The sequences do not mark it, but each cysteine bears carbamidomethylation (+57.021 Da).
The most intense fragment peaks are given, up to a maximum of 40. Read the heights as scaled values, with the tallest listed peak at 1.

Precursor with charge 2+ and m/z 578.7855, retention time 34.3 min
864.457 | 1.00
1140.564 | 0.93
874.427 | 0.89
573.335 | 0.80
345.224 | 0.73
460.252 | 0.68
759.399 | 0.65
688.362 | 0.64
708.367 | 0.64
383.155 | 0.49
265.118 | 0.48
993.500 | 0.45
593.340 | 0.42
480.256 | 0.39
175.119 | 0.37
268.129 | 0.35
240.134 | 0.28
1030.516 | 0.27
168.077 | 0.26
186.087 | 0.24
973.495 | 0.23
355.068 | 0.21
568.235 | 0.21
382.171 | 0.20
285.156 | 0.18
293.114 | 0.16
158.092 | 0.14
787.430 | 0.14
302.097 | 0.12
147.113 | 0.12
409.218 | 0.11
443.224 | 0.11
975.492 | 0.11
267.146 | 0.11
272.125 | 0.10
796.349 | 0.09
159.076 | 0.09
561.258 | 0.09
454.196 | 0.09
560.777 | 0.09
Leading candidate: YEK(fo)DIAAYR
ID confidence: 90%
Modified residues: formylation on K3
Molecular formula: C52H77N13O17
Theoretical neutral mass: 1155.5560 Da
Precursor error: +0.4 ppm
Cleavages seen: 7 of 8
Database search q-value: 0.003
Observed mass: 1155.556 Da
Residues the ladder does not order: A7-Y8
Matched peaks:
| m/z | ion |
|---|---|
| 158.092 | y1-NH3 |
| 175.119 | y1 |
| 265.118 | a2 |
| 293.114 | b2 |
| 409.218 | y3 |
| 480.256 | y4 |
| 593.340 | y5 |
| 708.367 | y6 |
| 864.457 | y7 |
| 975.492 | y8-H2O |
| 993.500 | y8 |

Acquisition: Sample origin: Homo sapiens. FFPE kidney sections; glomeruli laser-microdissected, heat-extracted in Tris/zwittergent, reduced (TCEP), alkylated, trypsin/LysC digested; nanoLC C18 80-min gradient, DDA on Orbitrap Exploris 480 or Q Exactive HF. Sample details: material: laser-microdissected glomeruli (FFPE kidney biopsy); clinical group: C3 glomerulonephritis. Digestion protease: trypsin.